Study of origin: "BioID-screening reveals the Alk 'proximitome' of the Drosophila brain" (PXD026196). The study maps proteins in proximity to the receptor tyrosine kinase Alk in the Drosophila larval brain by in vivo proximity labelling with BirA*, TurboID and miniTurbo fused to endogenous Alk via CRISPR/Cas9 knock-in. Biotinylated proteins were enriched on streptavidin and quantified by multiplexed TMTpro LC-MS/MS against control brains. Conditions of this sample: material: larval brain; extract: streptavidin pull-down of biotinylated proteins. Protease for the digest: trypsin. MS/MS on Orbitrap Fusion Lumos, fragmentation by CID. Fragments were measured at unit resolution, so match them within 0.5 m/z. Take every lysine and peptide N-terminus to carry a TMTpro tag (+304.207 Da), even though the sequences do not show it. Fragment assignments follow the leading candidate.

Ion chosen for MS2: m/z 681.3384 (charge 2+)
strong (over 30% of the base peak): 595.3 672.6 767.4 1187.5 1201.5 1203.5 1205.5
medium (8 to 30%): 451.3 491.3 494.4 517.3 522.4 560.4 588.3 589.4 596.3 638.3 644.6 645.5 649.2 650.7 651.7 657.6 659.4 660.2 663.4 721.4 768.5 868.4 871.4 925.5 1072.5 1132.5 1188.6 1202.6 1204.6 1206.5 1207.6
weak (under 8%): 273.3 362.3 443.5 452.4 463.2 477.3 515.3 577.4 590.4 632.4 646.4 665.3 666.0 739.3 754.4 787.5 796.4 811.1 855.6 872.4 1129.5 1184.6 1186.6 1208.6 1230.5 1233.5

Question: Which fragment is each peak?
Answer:
  494.4 y4
  595.3 y5 +T
  871.4 y7 +FE
  362.3 b1 +G
  491.3 b2 +E
  638.3 b3 +F
  767.4 b4 +E
  868.4 b5 +T
  925.5 b6 +G
  1072.5 b7 +F
  1187.5 b8 +D
  477.3 y4-17
  577.4 y5-18
  463.2 a2
  739.3 a4
  672.6 precursor-18^2
  596.3 y5 M+1
  768.5 b4 M+1
  872.4 y7 M+1
  1188.6 b8 M+1

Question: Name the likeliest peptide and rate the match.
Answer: GEFETGFDR
Probability: 0.99
Lower-ranked matches: none

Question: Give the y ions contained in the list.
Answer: y4, y5 and y7.

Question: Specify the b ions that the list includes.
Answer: b1, b2, b3, b4, b5, b6, b7 and b8.